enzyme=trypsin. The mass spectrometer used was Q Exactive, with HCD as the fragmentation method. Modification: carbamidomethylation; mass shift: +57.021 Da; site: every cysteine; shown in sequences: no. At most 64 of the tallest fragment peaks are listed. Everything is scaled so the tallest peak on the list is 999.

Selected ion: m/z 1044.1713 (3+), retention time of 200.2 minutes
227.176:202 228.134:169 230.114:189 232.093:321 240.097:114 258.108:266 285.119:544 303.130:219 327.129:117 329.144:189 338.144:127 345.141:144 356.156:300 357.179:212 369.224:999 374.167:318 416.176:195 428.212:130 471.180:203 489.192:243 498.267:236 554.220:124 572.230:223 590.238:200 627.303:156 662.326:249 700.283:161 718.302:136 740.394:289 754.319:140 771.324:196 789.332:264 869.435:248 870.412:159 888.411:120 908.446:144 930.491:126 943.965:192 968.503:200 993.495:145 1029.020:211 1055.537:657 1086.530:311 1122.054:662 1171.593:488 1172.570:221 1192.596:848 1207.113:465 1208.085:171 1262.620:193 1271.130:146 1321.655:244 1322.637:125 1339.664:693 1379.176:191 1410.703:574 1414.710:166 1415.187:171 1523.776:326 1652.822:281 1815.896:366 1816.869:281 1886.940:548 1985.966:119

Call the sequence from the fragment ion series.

For precursor m/z 1044.1713 and charge 3+: neutral mass 3129.492 Da.

Series: y; read from: C-terminus; start: water plus a proton (19.018):
y? 369.224: +350.206 = residues not identified by this step
y? 498.267: +129.043 = E
y? 627.303: +129.036 = E
y? 740.394: +113.091 = L/I
y? 869.435: +129.041 = E
y? 968.503: +99.068 = V
y? 1055.537: +87.034 = S
y? 1192.596: +137.059 = H
y? 1339.664: +147.068 = F
y? 1410.703: +71.039 = A
y? 1523.776: +113.073 = L/I
y? 1652.822: +129.046 = tentatively E
y? 1815.896: +163.074 = Y
y? 1886.940: +71.044 = A
Gap from the last y ion to MH+: 1243.56 = residues not identified by this step

Reading the b ions from the N-terminus, with a proton (1.007) as the start:
b? 232.093: +231.086 = possibly A + C(+57.02) (order not shown)
b? 303.130: +71.037 = A
b? 374.167: +71.037 = A
b? 489.192: +115.025 = D
b? 590.238: +101.046 = T
b? 718.302: +128.064 = Q
b? 789.332: +71.030 = A
b? 888.411: +99.079 = V

Joining the ladders at b 888.411 and y 1886.940: 356.16 = residues not identified by this step

The steps fix <gap 231.086>AADTQAV<gap 356.16>AY<gap 129.046>LAFHSVELEE<gap 350.206>, where a mass stands for residues that they leave open. L stands for leucine or isoleucine, which have the same mass.

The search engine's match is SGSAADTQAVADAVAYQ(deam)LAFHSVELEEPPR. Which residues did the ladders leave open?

231.086 = SGS (calculated 231.086)
356.16 = ADAV (calculated 356.170)
129.046 = Q(deam) (calculated 129.043)
350.206 = PPR (calculated 350.207)
Whole peptide: calculated 3129.489 Da, measured 3129.492.

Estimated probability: 0.99
Fragment assignments: [(230.114, "int TQ"), (232.093, "b3"), (258.108, "int AAD"), (285.119, "b4-H2O"), (303.130, "b4"), (327.129, "int DTQ-H2O"), (345.141, "int DTQ"), (356.156, "b5-H2O"), (357.179, "int AVAD"), (369.224, "y3"), (374.167, "b5"), (416.176, "int ADTQ"), (471.180, "b6-H2O"), (489.192, "b6"), (498.267, "y4"), (572.230, "b7-H2O"), (590.238, "b7"), (627.303, "y5"), (700.283, "b8-H2O"), (718.302, "b8"), (740.394, "y6"), (771.324, "b9-H2O"), (789.332, "b9"), (869.435, "y7"), (888.411, "b10"), (908.446, "y15++"), (943.965, "y16++"), (968.503, "y8"), (993.495, "y17++"), (1029.020, "y18++"), (1055.537, "y9"), (1086.530, "y19++"), (1122.054, "y20++"), (1171.593, "y21++"), (1192.596, "y10"), (1207.113, "y22++"), (1262.620, "y23-NH3++"), (1271.130, "y23++"), (1321.655, "y24++"), (1322.637, "y11-NH3"), (1339.664, "y11"), (1379.176, "y25++"), (1410.703, "y12"), (1414.710, "y26++"), (1523.776, "y13"), (1652.822, "y14"), (1815.896, "y15"), (1886.940, "y16"), (1985.966, "y17")]